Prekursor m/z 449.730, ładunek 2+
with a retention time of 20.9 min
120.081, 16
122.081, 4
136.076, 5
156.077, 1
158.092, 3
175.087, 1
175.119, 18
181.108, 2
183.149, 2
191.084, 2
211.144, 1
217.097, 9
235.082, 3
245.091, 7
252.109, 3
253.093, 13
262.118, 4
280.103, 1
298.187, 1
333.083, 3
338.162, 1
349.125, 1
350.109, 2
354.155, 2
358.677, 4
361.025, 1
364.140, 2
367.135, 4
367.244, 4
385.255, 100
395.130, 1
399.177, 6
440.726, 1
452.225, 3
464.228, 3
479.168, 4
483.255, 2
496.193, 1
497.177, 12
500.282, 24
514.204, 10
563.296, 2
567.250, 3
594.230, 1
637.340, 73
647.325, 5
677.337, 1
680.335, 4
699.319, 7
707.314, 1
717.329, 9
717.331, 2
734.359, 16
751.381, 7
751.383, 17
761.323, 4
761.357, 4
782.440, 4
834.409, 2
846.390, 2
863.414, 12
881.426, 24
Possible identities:
#1 FNHDPLR: very strong
Mods: none; Matched intensity: 69%; Bond coverage: 5 of 6; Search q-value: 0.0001; Neutral mass: 897.445 Da
Peak identities:
m/z 175.119: y1+
m/z 385.255: y3+
m/z 500.282: y4+
m/z 637.340: y5+
m/z 751.383: y6+
m/z 262.118: b2+
m/z 399.177: b3+
m/z 514.204: b4+
m/z 158.092: y1-NH3+
m/z 367.244: y3-H2O+
m/z 483.255: y4-NH3+
m/z 734.359: y6-NH3+
m/z 245.091: b2-NH3+
m/z 496.193: b4-H2O+
m/z 497.177: b4-NH3+
m/z 594.230: b5-NH3+
m/z 707.314: b6-NH3+
m/z 440.726: parent-H2O++
m/z 183.149: int. PL-CO
m/z 211.144: int. PL
m/z 252.109: int. NH
m/z 253.093: int. HD
m/z 367.135: int. NHD
m/z 120.081: immonium F

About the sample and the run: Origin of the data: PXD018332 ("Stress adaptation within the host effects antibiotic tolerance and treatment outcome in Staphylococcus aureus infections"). Sample from Staphylococcus aureus. Sample conditions: extract: insoluble protein fraction, trypsin digest. The protein sample was treated with trypsin for digestion. Data were collected on Q Exactive.